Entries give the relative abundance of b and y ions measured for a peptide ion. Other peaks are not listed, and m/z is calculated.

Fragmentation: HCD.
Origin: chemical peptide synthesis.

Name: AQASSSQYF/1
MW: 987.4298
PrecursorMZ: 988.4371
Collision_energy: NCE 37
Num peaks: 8
166.086 17 y1
200.103 100 b2
271.140 39 b3
329.150 14 y2
358.172 9 b4
445.204 2 b5
532.236 3 b6
660.295 1 b7

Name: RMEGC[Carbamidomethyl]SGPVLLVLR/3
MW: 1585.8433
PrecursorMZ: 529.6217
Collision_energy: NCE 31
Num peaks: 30
175.119 11 y1
237.610 1 b4^2
250.681 2 y4^2
288.149 3 b2
288.203 9 y2
307.223 2 y5^2
317.625 2 b5^2
361.141 2 b6^2
387.271 36 y3
389.652 5 b7^2
405.284 29 y7^2
417.191 7 b3
433.795 1 y8^2
438.179 8 b8^2
474.213 15 b4
487.713 5 b9^2
500.355 74 y4
544.255 4 b10^2
600.797 1 b11^2
613.440 95 y5
634.244 12 b5
712.508 30 y6
721.276 10 b6
778.297 100 b7
809.561 39 y7
866.582 9 y8
953.614 5 y9
974.418 26 b9
1087.502 7 b10
1200.586 1 b11

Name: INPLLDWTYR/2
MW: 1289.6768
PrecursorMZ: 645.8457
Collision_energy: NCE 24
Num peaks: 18
175.119 1 y1
228.134 19 b2
325.187 3 b3
338.182 1 y2
438.271 4 b4
439.230 1 y3
483.756 1 y7^2
532.282 100 y8^2
551.355 2 b5
589.304 7 y9^2
625.309 5 y4
666.382 1 b6
740.336 12 y5
853.420 15 y6
953.509 1 b8
966.504 4 y7
1063.557 41 y8
1177.600 2 y9

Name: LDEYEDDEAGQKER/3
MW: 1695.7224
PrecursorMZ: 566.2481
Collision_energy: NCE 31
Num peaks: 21
175.119 20 y1
229.118 74 b2
304.162 9 y2
309.172 4 y5^2
344.690 11 y6^2
358.161 23 b3
409.212 9 y7^2
432.257 12 y3
466.725 27 y8^2
521.224 3 b4
524.239 53 y9^2
588.760 77 y10^2
617.337 28 y5
670.292 100 y11^2
688.374 25 y6
734.813 75 y12^2
792.326 98 y13^2
817.416 15 y7
932.443 13 y8
1047.470 23 y9
1176.513 14 y10

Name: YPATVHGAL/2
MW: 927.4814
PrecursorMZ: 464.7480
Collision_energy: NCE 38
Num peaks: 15
132.102 25 y1
203.139 9 y2
260.160 4 y3
261.123 14 b2
332.160 3 b3
335.171 9 b6^2
363.682 8 b7^2
383.216 38 y8^2
397.219 100 y4
433.208 2 b4
496.288 12 y5
532.277 2 b5
597.336 27 y6
668.373 57 y7
765.425 20 y8

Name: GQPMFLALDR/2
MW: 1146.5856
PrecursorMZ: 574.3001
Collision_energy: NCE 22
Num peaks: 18
175.119 1 y1
186.087 19 b2
283.140 1 b3
290.146 1 y2
403.230 1 y3
414.181 1 b4
433.234 1 y7^2
474.267 4 y4
481.760 100 y8^2
545.789 1 y9^2
561.249 1 b5
587.351 4 y5
674.333 1 b6
734.420 6 y6
745.370 1 b7
858.454 1 b8
865.460 2 y7
962.513 38 y8